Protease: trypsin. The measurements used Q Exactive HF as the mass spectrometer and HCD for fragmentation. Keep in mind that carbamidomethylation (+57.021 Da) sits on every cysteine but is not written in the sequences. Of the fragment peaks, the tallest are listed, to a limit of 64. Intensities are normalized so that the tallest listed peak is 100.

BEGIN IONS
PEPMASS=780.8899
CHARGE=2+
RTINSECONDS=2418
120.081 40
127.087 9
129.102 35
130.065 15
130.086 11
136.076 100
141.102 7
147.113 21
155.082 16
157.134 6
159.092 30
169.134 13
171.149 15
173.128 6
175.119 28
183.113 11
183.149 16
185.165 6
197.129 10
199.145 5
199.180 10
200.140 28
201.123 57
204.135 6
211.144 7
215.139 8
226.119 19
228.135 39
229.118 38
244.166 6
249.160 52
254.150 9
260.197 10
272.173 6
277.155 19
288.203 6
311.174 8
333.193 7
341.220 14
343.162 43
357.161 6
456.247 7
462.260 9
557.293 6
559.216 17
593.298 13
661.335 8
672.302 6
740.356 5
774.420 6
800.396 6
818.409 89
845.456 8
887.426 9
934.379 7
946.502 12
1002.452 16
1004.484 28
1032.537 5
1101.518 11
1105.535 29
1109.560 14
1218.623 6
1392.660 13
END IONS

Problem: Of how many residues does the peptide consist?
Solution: 13 residues in total.

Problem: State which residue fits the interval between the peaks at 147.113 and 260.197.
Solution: Gap of 113.084 observed, consistent with residue mass 113.084 for leucine or isoleucine (L/I).

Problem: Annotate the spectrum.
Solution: 818.409 = y7, 201.123 = a2, 343.162 = b3, 229.118 = b2, 129.102 = y1-H2O, 159.092 = W immonium, 1105.535 = y9, 1004.484 = y8, 147.113 = y1, 559.216 = int. PQMSD, 341.220 = int. LNI, 593.298 = y5, 130.086 = y1-NH3, 260.197 = y2, 462.260 = y4, 456.247 = b4, 672.302 = int. PQMSDL, 557.293 = b5, 800.396 = y7-H2O, 1218.623 = y10, 357.161 = int. PQM

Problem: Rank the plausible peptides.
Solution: DLNITWPQMSDLK
Probability correct: 99%
Probable second peptide in the scan: YILNLIDTPGHVDFSYEVSR (3+, m/z 780.06): 175.119 = y1, 277.155 = b2, 740.356 = y6, 887.426 = y7, 1002.452 = y8, 1101.518 = y9, 1392.660 = y12